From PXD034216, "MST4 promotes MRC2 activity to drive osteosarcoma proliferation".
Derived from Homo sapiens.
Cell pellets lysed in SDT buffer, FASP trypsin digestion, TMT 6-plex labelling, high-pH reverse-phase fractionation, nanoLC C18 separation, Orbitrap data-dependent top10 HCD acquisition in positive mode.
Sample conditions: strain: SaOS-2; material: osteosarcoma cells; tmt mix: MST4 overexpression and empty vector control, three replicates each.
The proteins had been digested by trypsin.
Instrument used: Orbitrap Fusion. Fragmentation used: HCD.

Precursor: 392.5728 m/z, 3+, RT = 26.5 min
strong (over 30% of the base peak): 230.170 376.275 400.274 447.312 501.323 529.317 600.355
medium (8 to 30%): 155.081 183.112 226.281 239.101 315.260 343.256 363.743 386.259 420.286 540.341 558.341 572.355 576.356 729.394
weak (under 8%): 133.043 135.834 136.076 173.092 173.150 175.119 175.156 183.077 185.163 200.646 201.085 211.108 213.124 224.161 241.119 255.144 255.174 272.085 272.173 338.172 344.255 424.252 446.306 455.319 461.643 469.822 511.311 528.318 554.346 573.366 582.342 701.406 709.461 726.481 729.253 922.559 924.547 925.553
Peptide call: [TMT6plex]-IGEAEAK[TMT6plex] (0.99)
Molecular formula: C46[13C]8H92N10[15N]2O16; Precursor mass error: +0.2 ppm; Share of listed intensity explained: 71%; Bonds covered: 6 of 6; From protein: Flotillin-1 (FLOT1, O75955); Taxon: Homo sapiens; Residues whose order the peaks leave open: none
Assigned peaks: 376.275 y1; 447.312 y2; 224.161 y2²⁺; 576.356 y3; 343.256 b1; 400.274 b2; 529.317 b3; 600.355 b4; 729.394 b5; 558.341 y3-H2O; 511.311 b3-H2O; 582.342 b4-H2O; 315.260 a1; 501.323 a3; 572.355 a4; 701.406 a5; 173.092 internal-EA-CO; 183.077 internal-EA-H2O; 201.085 internal-EA; 230.170 cleaved tag